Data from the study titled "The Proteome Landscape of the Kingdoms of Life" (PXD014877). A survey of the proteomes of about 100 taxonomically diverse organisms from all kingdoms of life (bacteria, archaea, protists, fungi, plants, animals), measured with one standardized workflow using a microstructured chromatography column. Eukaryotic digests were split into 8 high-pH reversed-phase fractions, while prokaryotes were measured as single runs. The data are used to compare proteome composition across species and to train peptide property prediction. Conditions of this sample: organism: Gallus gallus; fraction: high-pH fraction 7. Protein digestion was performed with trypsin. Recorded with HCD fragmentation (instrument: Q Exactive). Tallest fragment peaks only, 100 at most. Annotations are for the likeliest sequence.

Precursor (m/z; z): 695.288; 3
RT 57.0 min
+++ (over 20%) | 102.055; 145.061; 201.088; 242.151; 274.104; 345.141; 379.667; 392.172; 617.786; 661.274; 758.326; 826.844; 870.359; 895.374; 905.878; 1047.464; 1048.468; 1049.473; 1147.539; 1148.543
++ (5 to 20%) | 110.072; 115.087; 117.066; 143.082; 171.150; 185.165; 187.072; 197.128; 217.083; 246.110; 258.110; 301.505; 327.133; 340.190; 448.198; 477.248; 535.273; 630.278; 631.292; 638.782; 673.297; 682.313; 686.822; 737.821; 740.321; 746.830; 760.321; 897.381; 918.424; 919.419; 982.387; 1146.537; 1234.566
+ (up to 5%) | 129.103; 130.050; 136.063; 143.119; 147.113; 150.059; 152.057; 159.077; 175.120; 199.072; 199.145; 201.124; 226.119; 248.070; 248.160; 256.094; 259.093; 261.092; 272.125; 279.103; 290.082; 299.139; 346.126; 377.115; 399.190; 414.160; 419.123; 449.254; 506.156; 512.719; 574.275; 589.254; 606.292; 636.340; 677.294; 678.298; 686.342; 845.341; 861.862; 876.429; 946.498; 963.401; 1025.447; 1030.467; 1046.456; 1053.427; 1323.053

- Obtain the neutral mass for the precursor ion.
  2082.842 Da, which is the difference m/z − 1.00728 multiplied by 3.

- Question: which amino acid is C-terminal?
  R, arginine.

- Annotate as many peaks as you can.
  [(175.120, "y1"), (392.172, "y3"), (661.274, "y6"), (758.326, "y7"), (379.667, "y7^2"), (448.198, "y8^2"), (512.719, "y9^2"), (1234.566, "y11"), (617.786, "y11^2"), (682.313, "y12^2"), (746.830, "y13^2"), (826.844, "y14^2"), (870.359, "y15^2"), (905.878, "y16^2"), (145.061, "b2"), (274.104, "b3"), (345.141, "b4"), (740.321, "y7-18"), (673.297, "y12-18^2"), (737.821, "y13-18^2"), (256.094, "b3-18"), (327.133, "b4-18"), (414.160, "b5-18"), (117.066, "a2"), (246.110, "a3"), (159.077, "internal AS"), (187.072, "internal GE"), (201.088, "internal EA"), (248.070, "internal SC(+57.02)"), (258.110, "internal GEA"), (259.093, "internal EE"), (290.082, "internal C(+57.02)E"), (340.190, "internal EPL"), (377.115, "internal SC(+57.02)E"), (419.123, "internal C(+57.02)EE"), (477.248, "internal PLEH"), (506.156, "internal SC(+57.02)EE"), (102.055, "immonium E"), (110.072, "immonium H")]

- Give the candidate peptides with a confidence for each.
  SGEASC(+57.02)EEPLEHPPGDGC(+57.02)R - 99%

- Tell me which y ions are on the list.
  y1, y3, y6, y7, y8, y9, y11, y12, y13, y14, y15 and y16.

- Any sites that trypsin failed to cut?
  Count: 0.

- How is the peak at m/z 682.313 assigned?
  The m/z 682.313 peak is y12^2, meaning the last 12 residues (EPLEHPPGDGCR), charge 2+.